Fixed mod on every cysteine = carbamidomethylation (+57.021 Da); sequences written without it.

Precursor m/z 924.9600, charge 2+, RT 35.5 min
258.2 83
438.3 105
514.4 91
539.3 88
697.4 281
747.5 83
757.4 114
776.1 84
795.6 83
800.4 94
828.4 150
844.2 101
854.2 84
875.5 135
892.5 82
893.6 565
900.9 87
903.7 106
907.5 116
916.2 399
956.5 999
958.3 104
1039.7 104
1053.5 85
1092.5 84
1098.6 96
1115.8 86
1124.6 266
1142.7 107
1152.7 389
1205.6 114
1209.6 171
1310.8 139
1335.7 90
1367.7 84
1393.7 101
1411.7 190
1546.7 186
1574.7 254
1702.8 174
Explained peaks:
438.3 → y3
539.3 → y4
697.4 → y6
893.6 → y8
1092.5 → y10
1335.7 → y12
514.4 → b4
757.4 → b6
828.4 → b7
956.5 → b8
1053.5 → b9
1152.7 → b10
1209.6 → b11
1310.8 → b12
1411.7 → b13
1574.7 → b14
1702.8 → b15
258.2 → y2-NH3
875.5 → y8-H2O
1393.7 → b13-H2O
800.4 → a7
1124.6 → a10
916.2 → precursor-H2O²⁺
Shortlist: {"LREDENAQPVGTTYQK": "99%"}
Mods: none
Chemical formula: C78H125N23O29
Calculated monoisotopic mass: 1847.9014 Da
Precursor mass error: +2.2 ppm
Matched intensity: 75%
Protein: Drebrin isoform X1 (DBN1, A0ABM5FKS5)

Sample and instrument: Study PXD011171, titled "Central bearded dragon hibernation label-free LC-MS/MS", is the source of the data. In terms of species, the sample is from Pogona vitticeps. Digestion was done with trypsin. Tandem mass spectra were obtained on Orbitrap Fusion Lumos. Fragment tolerance: 0.5 m/z.